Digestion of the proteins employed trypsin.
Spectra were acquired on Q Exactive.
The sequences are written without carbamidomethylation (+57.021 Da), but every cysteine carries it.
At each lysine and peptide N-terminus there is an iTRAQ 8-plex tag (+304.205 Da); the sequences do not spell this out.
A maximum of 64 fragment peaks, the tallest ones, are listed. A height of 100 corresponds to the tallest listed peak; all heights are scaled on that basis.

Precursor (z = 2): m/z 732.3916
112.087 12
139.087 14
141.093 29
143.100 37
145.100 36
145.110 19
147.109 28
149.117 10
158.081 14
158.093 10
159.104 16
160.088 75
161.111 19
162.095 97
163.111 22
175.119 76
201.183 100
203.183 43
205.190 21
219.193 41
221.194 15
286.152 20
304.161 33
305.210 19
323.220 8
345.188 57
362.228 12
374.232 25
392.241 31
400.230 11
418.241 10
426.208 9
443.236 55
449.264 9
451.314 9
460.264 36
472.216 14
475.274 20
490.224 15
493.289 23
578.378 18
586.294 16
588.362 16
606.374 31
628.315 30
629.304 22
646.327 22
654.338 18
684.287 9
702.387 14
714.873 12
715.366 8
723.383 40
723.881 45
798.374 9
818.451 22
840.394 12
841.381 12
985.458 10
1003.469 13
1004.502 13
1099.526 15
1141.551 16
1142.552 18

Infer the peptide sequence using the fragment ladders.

The precursor, m/z 732.3916 with charge state 2+, has neutral mass 1462.769 Da.

y ladder as read from the C-terminus, with water plus a proton (19.018) as the base:
y1 175.119: +156.101 = R
y2 304.161: +129.042 = E
y3 460.264: +156.103 = R
y? 646.327: +186.063 = possibly W, or A + D, or E + G
End of the y ladder to MH+: 817.45 = a gap (residues unknown)

b series from the N-terminal end, starting value H+ (1.007):
b1 392.241: +391.234 = S with the terminal +304.21
b2 493.289: +101.048 = T
b3 606.374: +113.085 = L/I
b5 818.451: +212.077 = possibly D + P
b7 1004.502: +186.051 = possibly A + D, or E + G
Remaining mass between the last b ion and MH+ - H2O: 441.26 = a gap (residues unknown)

Reading, N- to C-terminus: STL(212.077 Da)(186.051 Da)RER (unresolved stretches are given as masses). L = Leu or Ile.

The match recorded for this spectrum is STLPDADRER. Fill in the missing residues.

- PD: calculated 212.080, observed 212.077
- AD: calculated 186.064, observed 186.051
Calculated mass 1462.768 Da; observed 1462.769 Da.

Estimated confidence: 99%
Peak identities: y1 at 175.12 | y2 at 304.16 | y3 at 460.26 | y5 at 646.33 | b1 at 392.24 | b2 at 493.29 | b3 at 606.37 | b5 at 818.45 | b7 at 1004.50 | y1-17 at 158.09 | y2-18 at 286.15 | y3-17 at 443.24 | y5-18 at 628.32 | y5-17 at 629.30 | y7-18 at 840.39 | y7-17 at 841.38 | b2-18 at 475.27 | b3-18 at 588.36 | a3 at 578.38 | precursor-18^2 at 723.38 | precursor-17^2 at 723.88 | internal-ADRE at 472.22 | internal-PDADRE at 684.29 | imm. R-17 at 112.09 | intact tag at 305.21